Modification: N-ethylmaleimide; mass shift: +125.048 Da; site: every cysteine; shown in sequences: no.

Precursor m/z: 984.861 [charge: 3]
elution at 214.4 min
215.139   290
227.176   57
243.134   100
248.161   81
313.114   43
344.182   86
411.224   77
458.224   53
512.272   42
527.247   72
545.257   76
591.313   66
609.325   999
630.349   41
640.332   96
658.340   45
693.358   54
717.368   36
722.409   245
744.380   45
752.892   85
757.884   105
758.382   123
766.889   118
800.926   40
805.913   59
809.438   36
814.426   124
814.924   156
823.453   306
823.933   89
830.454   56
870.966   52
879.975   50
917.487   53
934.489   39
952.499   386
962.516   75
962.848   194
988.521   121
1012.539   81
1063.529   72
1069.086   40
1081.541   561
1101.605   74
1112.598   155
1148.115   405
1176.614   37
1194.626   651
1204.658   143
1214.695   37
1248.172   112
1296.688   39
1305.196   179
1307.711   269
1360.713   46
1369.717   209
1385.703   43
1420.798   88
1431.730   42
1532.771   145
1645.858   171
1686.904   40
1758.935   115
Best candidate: TLENSIASIRENGFLILEETLPTYTK
Conf.: confident
Elemental formula: C132H214N32O44
Explained intensity: 87%
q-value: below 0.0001
Measured neutral mass: 2951.561 Da
Residues the ladder does not order: T1-L2, E11-G13, T25-K26
What each peak is: y2 248.161 | y3 411.224 | y4 512.272 | y5 609.325 | y6 722.409 | y7 823.453 | y8 952.499 | y9 1081.541 | y10 1194.626 | y11 1307.711 | y12 1420.798 | y16^2 934.489 | y17^2 1012.539 | y18^2 1069.086 | y19^2 1112.598 | y20^2 1148.115 | y21^2 1204.658 | y22^2 1248.172 | y23^2 1305.196 | y24^2 1369.717 | b2 215.139 | b3 344.182 | b4 458.224 | b5 545.257 | b6 658.340 | b13 1385.703 | b13^2 693.358 | b14 1532.771 | b14^2 766.889 | b15 1645.858 | b16 1758.935 | b16^2 879.975 | y5-H2O 591.313 | y9-H2O 1063.529 | y10-H2O 1176.614 | y23-NH3^2 1296.688 | y24-H2O^2 1360.713 | b5-H2O 527.247 | b6-H2O 640.332 | b14-H2O^2 757.884 | b14-NH3^2 758.382 | b15-H2O^2 814.426 | b15-NH3^2 814.924 | b16-H2O^2 870.966 | a6 630.349 | int LI 227.176 | int LE 243.134

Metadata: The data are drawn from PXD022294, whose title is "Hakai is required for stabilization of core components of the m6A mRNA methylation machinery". Sample source (organism): Drosophila melanogaster. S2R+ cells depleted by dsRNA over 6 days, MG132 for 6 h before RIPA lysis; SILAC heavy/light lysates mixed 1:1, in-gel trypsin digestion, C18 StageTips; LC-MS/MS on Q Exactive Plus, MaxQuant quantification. The sample: strain: S2R+; material: cells; genotype: control knockdown (lacZ dsRNA). Digested with trypsin. MS instrument: Q Exactive Plus | fragmentation: HCD.